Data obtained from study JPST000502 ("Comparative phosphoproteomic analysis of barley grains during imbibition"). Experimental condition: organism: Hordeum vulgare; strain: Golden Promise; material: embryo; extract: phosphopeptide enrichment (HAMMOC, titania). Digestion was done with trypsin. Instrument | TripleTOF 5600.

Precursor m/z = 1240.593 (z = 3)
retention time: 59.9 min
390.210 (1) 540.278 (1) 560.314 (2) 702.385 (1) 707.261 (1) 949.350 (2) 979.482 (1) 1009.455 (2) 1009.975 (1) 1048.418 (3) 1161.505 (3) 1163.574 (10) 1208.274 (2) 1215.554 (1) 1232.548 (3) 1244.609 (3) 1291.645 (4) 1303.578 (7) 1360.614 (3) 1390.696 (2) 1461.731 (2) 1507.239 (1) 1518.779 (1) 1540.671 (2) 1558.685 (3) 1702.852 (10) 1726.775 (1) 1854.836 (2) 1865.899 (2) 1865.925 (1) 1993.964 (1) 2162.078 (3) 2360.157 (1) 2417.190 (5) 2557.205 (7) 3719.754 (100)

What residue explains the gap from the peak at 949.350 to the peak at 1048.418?
The gap equals 99.068 and corresponds to valine (V), which has a residue mass of 99.068.

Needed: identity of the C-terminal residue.
R = arginine.

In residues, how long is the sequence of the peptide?
40 residues long.

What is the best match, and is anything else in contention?
GGGRS[+79.9663]PDNQVLAAGPTPAGAYPSGAVQPSGGYAAAVGGTR - 0.99

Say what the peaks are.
[(3719.754, "prec"), (1702.852, "y19"), (1163.574, "y13"), (1303.578, "b13"), (2557.205, "b27"), (2417.190, "y27"), (1291.645, "y14"), (1161.505, "b11"), (2162.078, "y24"), (1048.418, "b10"), (1558.685, "b16"), (1232.548, "b12"), (1244.609, "y28++"), (1360.614, "b14"), (1540.671, "b16-H2O"), (1009.455, "b21++"), (1390.696, "y15"), (1854.836, "b20"), (1461.731, "y16"), (560.314, "y6"), (949.350, "b9"), (2360.157, "y26"), (1993.964, "y22"), (390.210, "y4"), (702.385, "y8"), (979.482, "y11"), (1726.775, "b18"), (1518.779, "y17"), (707.261, "b7"), (540.278, "int(PSGAVQ)"), (1507.239, "y33++"), (1865.925, "y20")]

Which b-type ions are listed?
b7, b9, b10, b11, b12, b13, b14, b16, b18, b20, b21 and b27.

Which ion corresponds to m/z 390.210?
m/z 390.210: y4, the last 4 residues (GGTR), charge 1+.

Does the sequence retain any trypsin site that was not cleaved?
1 found, after R4.

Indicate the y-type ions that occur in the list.
y4, y6, y8, y11, y13, y14, y15, y16, y17, y19, y20, y22, y24, y26, y27, y28 and y33.